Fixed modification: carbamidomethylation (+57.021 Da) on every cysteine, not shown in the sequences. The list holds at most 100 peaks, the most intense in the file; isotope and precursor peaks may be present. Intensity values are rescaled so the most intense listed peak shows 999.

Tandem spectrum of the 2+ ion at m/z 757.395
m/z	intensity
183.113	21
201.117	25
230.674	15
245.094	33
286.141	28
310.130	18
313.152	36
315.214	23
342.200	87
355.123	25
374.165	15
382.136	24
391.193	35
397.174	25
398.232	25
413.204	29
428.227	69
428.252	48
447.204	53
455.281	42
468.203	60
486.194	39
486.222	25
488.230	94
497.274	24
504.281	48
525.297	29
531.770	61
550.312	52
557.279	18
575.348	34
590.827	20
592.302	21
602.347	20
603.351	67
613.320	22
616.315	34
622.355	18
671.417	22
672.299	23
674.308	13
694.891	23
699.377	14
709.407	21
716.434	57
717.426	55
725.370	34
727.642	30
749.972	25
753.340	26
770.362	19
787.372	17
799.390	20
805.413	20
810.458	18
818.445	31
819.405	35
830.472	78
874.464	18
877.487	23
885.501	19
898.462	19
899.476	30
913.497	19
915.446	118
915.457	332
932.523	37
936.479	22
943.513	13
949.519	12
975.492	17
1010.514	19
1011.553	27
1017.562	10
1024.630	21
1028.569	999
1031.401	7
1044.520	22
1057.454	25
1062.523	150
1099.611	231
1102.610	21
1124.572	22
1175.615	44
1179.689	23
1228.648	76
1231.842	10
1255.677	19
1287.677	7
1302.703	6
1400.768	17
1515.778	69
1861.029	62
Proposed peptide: GDLEAPTNLVISER
Posterior probability: 99%
Mods: none
Bonds covered: 8 of 13
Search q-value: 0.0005
Species: Mus musculus
Neutral mass: 1512.775 Da
Order taken from the database: G1-L3, P6-T7, S12-R14
Peak annotations: 286.141 b3; 313.152 internal PTN; 374.165 y3-17; 391.193 y3; 397.174 b4-18; 428.252 internal TNLV; 468.203 b5-18; 486.222 b5; 504.281 y4; 550.312 y10^2; 603.351 y5; 716.434 y6; 830.472 y7; 913.497 y8-18; 1010.514 b10; 1011.553 y9-17; 1028.569 y9; 1099.611 y10; 1228.648 y11

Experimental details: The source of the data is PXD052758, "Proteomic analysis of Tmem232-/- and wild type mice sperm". The sample was sourced from Mus musculus. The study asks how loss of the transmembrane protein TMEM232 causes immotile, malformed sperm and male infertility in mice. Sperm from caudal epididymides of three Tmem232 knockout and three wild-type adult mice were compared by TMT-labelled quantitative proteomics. enzyme=trypsin. Spectrometer: timsTOF Pro. Fragments with a clear isotope pattern were recalculated as singly charged ions.